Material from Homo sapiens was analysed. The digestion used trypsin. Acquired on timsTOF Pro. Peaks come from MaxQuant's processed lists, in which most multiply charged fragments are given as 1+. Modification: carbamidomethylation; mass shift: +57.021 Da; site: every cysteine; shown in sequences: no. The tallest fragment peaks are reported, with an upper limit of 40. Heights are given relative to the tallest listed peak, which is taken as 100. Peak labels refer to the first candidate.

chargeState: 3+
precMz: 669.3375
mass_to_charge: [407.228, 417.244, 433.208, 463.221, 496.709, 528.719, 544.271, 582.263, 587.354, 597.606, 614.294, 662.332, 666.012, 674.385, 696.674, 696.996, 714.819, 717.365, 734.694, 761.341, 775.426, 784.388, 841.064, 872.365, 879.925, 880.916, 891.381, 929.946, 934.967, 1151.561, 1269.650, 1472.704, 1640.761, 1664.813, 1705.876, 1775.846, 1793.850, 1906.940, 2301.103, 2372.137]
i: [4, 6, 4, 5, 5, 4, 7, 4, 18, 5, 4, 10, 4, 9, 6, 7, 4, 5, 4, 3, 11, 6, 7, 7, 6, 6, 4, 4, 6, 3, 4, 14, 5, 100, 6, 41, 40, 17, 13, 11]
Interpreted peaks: y3 +LER (417.244); y5 +GL (587.354); y6 +S (674.385); y7 +T (775.426); y14^2+ (784.388); y15 +P (1664.813); y16 +E (1793.850); y17 +L (1906.940); y16-H2O (1775.846)
Best candidate: VLEPPHWGADETSGLLER, 0.90
Molecular formula: C89H136N24O29
Monoisotopic mass: 2004.9905 Da
Error: +0.1 ppm
Intensity explained: 58%
Backbone bonds with an ion: 8 of 17
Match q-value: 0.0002
Protein: Hemicentin-2 (HMCN2, Q8NDA2)
Position in protein: 1246-1263
Precursor neutral mass: 2004.991 Da
Residues the ladder does not order: P5-E11, G14-L15, L16-R18